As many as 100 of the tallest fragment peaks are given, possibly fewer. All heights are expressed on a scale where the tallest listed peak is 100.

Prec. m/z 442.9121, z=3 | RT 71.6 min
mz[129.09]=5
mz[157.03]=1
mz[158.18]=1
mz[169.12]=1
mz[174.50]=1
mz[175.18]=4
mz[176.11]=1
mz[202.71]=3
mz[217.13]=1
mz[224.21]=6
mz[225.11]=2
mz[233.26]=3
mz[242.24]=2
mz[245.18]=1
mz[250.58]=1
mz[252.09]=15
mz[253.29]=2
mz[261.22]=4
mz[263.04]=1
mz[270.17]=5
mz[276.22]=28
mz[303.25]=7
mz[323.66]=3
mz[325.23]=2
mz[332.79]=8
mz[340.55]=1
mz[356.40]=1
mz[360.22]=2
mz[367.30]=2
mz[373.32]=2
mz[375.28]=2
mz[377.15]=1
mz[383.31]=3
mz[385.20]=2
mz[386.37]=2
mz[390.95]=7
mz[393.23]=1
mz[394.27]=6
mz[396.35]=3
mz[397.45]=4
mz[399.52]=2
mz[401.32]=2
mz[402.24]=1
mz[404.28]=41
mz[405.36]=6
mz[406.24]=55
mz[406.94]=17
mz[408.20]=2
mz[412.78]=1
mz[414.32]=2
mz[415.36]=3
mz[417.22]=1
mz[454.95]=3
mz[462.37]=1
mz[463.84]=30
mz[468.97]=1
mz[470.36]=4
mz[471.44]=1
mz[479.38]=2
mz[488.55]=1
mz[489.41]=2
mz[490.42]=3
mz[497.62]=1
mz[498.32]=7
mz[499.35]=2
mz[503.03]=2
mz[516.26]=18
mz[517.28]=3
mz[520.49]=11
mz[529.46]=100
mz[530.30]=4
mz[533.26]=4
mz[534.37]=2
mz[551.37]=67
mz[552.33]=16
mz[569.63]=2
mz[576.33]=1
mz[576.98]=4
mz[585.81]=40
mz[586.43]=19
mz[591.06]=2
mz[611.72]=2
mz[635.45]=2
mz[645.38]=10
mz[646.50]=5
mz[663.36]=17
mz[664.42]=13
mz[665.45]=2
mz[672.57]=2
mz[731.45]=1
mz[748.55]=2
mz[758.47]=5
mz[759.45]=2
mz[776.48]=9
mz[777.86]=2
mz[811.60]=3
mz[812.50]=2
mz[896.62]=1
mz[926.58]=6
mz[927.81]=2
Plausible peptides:
  (fo)-KLMDFLFTKR [highly likely, 90%]
Modifications: formylation on the N-terminus
Monoisotopic mass: 1325.7166 Da
Matched intensity: 70%
Bonds covered: 9 of 9
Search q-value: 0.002
Precursor neutral mass: 1325.714 Da
Order not shown by the fragments: none
Peak assignments: y8++ (529.46), y4 (551.37), y6++ (406.24), y3 (404.28), y9++ (585.81), y7++ (463.84), y4++ (276.22), b4 (516.26), b5 (663.36), y4 isotope (552.33), y8-H2O++ (520.49), b5-H2O (645.38), b6 (776.48), b4-H2O (498.32), y2 (303.25), y3 isotope (405.36), y7 (926.58), b6-H2O (758.47), b2 (270.17), a1 (129.09), b5-H2O isotope (646.50), y1 (175.18), b4 isotope (517.28), y6 (811.60), b3-H2O (383.31), y3++ (202.71), y3-H2O (386.37), a2 (242.24), b4-H2O isotope (499.35), b6-H2O isotope (759.45)

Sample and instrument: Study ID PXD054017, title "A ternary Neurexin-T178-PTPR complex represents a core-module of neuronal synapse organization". The study's record names Mus musculus and Rattus norvegicus. Recorded for this sample: material: brain membrane fraction; treatment: affinity purification with anti-TAFA2; method: Orbitrap Elite, CID top10. Digestion protease: trypsin. Fragmentation was done with CID. The fragment scans are low resolution (about ±0.5 m/z).